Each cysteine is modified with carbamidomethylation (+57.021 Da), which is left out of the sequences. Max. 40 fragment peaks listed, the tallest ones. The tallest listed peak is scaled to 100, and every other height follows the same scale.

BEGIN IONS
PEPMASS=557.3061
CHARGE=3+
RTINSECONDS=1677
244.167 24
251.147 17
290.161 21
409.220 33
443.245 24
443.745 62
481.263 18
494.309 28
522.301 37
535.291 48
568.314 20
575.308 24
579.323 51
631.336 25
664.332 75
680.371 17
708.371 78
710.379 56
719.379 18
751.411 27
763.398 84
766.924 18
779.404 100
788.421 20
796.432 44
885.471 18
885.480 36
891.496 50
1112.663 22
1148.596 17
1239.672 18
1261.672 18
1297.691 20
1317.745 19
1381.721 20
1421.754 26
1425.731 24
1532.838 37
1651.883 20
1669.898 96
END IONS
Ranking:
1) HLTGIGEAKVEYGAPK: 0.99
Elemental formula: C75H120N20O23; Mass error: +7.7 ppm; Bond coverage: 11 of 15; Protein: Chaperone protein HtpG (htpG, A0A3M7TIL3); Protein positions: 45-60; Species: Chryseobacterium nematophagum; Neutral mass: 1668.896 Da
What each peak is:
244.17	y2+
251.15	b2+
290.16	b6++
409.22	b4+
494.31	a5+
522.30	b5+
535.29	y5+
568.31	b11++
579.32	b6+
631.34	y12++
664.33	y6+
680.37	a7+
708.37	b7+
710.38	y14++
751.41	a8+
763.40	y7+
766.92	y15++
779.40	b8+
891.50	y8+
1148.60	y11+
1261.67	y12+
1532.84	y15+
1669.90	precursor+

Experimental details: Sampled organism(s): Chryseobacterium nematophagum. Recorded for this sample: material: culture supernatant (secreted proteins); genotype: wild type; time: overnight culture; extract: TCA precipitation. The digest was prepared with trypsin. MS used: timsTOF HT.